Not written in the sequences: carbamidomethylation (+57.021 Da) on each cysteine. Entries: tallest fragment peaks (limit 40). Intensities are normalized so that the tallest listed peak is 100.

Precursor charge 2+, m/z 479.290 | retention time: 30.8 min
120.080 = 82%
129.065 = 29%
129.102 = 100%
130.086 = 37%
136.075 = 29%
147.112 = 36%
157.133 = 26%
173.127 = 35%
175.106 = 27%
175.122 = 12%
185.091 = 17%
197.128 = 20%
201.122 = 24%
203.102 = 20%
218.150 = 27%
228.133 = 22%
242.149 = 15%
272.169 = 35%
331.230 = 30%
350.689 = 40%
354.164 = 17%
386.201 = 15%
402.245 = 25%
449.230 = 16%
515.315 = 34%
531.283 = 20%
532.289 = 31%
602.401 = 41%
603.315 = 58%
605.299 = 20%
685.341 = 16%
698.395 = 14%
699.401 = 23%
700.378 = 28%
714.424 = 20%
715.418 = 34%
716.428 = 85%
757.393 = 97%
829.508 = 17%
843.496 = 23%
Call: GALNSAILAK
Conf.: probable
Next best: AGLKELQAK, outside chance
Mods: none; Calculated monoisotopic mass: 956.5655 Da; Bond coverage: 5 of 9; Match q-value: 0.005; Protein: Serine racemase (serr-1, Q93968); Measured neutral mass: 956.565 Da
Ion assignments under the best match: 129.065: b2; 129.102: y1-H2O; 130.086: y1-NH3; 147.112: y1; 201.122: y2-NH3; 218.150: y2; 242.149: b3; 331.230: y3; 386.201: int(ALNS); 699.401: y7-NH3; 716.428: y7; 829.508: y8

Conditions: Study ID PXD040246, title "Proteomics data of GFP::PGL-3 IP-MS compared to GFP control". Taxon: Caenorhabditis elegans. Sample details: material: embryos; treatment: heat stress (26 °C); extract: GFP-Trap immunoprecipitation. The sample was digested using trypsin. Run on Orbitrap Exploris 480, fragmented with HCD.